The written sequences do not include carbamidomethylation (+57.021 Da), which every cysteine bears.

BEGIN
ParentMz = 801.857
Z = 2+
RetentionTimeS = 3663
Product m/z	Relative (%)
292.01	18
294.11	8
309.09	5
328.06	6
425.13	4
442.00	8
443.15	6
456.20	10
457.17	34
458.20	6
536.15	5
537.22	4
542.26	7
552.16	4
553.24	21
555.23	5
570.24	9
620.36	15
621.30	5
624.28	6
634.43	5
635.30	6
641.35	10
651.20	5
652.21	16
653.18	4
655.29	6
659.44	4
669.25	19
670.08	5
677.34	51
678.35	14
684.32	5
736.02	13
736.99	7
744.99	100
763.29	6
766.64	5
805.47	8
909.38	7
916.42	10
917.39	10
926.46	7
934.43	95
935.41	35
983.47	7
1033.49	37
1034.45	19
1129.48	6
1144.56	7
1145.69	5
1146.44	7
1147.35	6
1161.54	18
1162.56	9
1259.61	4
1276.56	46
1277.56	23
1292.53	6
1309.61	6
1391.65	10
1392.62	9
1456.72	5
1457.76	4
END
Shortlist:
  NPDDQVEQGYYFK, firm, 99%
Mods: none
Monoisotopic mass: 1601.6998 Da
Backbone bonds with an ion: 12 of 12
Protein match: D-ribose-binding protein mutant (mhp145, Q601Q6)
Protein positions: 360-372
Observed mass: 1601.699 Da
Order taken from the database: none
Peak identities:
ion	m/z
y2	294.11
b3-H2O	309.09
b4-NH3	425.13
y3	457.17
y3 iso1	458.20
a5	542.26
b5-H2O	552.16
b5-NH3	553.24
b5	570.24
y4	620.36
y4 iso1	621.30
a6	641.35
b6-H2O	651.20
b6-NH3	652.21
b6-NH3 iso1	653.18
b6	669.25
b6 iso1	670.08
y5	677.34
y5 iso1	678.35
y12-H2O++	736.02
y12++	744.99
y6	805.47
b8-NH3	909.38
y7-H2O	916.42
b8	926.46
y7	934.43
y7 iso1	935.41
b9	983.47
y8	1033.49
y8 iso1	1034.45
b10-NH3	1129.48
y9-NH3	1144.56
y9-NH3 iso1	1145.69
b10	1146.44
b10 iso1	1147.35
y9	1161.54
y9 iso1	1162.56
y10-NH3	1259.61
y10	1276.56
y10 iso1	1277.56
b11-NH3	1292.53
b11	1309.61
y11	1391.65
y11 iso1	1392.62
b12	1456.72
b12 iso1	1457.76

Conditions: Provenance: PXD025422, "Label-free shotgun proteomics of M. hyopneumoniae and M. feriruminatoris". The study's record names Mesomycoplasma hyopneumoniae 232 and Mycoplasma feriruminatoris. Sample conditions: strain: 232; material: cells; medium: Hayflick medium without glucose with 0.5% sodium pyruvate; time: 48 h growth. Proteins were digested with trypsin. Peptides were fragmented with CID and the spectra were recorded on LTQ Orbitrap Velos. Fragment m/z values are accurate only to about 0.5.